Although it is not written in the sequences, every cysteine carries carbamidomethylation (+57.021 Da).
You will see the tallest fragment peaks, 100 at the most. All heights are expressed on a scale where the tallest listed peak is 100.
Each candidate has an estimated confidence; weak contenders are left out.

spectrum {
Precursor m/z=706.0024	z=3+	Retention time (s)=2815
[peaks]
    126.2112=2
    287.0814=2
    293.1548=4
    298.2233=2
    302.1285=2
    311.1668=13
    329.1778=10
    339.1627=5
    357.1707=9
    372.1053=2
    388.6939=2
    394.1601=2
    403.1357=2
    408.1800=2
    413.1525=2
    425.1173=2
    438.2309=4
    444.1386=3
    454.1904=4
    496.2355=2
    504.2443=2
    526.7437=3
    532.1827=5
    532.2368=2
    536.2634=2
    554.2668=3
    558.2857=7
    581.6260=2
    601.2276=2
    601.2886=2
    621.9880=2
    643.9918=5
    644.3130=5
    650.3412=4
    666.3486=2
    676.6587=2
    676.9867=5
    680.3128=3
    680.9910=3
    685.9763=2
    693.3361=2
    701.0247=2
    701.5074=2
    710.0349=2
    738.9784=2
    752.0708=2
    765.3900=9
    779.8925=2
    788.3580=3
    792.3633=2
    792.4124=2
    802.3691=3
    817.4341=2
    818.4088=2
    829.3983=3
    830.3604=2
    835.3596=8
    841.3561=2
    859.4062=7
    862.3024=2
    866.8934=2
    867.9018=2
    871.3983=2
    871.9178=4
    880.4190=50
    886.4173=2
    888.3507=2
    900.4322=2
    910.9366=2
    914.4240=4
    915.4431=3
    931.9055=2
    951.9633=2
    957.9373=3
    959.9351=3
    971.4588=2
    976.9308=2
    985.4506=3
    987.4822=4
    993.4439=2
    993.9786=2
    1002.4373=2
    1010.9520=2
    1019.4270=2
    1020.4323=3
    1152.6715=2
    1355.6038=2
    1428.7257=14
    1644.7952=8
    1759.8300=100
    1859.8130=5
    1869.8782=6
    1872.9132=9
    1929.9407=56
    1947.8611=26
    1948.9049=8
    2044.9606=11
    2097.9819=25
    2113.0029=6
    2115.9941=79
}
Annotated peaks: 438.2309 y3 +QYK; 666.3486 y5 +LD; 829.3983 y6 +Y; 987.4822 y8 +GT; 558.2857 y9²⁺ +K; 650.3412 y11²⁺ +AI; 1428.7257 y12 +E; 765.3900 y13²⁺ +T; 1644.7952 y14 +D; 1759.8300 y15 +D; 880.4190 y15²⁺; 1872.9132 y16 +I; 1929.9407 y17 +G; 2044.9606 y18 +D; 357.1707 b4; 888.3507 b9; 985.4506 b18²⁺; 339.1627 b4-H2O; 454.1904 b5-H2O; 976.9308 b18-NH3²⁺; 329.1778 a4; 2115.9941 precursor
Top candidate: ADGIDDTEAIKGTYLDQYK (confidence 99%)
Precursor error: -7.3 ppm
Explained intensity: 60%
Bond coverage: 15 of 18
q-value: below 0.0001
Order taken from the database: G12-T13, L15-D16, Q17-Y18

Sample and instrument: Proteins were cut into peptides with trypsin.